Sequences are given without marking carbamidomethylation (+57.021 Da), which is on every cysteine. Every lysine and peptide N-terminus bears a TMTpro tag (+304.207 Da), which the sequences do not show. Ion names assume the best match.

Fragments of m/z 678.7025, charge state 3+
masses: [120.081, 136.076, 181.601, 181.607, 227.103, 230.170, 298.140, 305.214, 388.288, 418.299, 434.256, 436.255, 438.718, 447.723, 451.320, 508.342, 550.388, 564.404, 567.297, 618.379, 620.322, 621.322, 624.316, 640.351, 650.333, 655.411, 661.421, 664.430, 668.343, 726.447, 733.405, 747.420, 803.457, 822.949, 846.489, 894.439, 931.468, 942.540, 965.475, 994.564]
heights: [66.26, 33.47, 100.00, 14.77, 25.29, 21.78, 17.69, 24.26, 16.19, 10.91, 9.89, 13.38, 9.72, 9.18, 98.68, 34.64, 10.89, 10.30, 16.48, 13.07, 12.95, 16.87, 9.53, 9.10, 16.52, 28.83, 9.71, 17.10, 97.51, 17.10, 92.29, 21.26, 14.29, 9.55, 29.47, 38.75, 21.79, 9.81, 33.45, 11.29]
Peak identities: 120.081 (immonium F) | 227.103 (int(PE)) | 298.140 (int(PEA)) | 305.214 (cleaved tag) | 436.255 (b1+) | 451.320 (y1+) | 508.342 (y2+) | 567.297 (b2+) | 640.351 (a3+) | 650.333 (b3-H2O+) | 655.411 (y3+) | 668.343 (b3+) | 726.447 (y4+) | 894.439 (b5+) | 965.475 (b6+)
Best candidate: MMTPEALTEAFGK, probability 99%
Calculated mass: 2033.0823 Da; Cleavages seen: 9 of 12; Source protein: 5'-nucleotidase domain-containing protein 1 (Nt5dc1, Q8C5P5); Position in protein: 93-105; Organism: Mus musculus

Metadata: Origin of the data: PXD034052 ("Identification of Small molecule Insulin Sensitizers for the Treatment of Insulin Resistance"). The sample was sourced from Mus musculus. Recorded for this sample: multiplex: pooled TMTpro-16plex channels of mixed experimental conditions. The protease here was trypsin. For these measurements the instrument was Orbitrap Eclipse and fragmentation was done by HCD.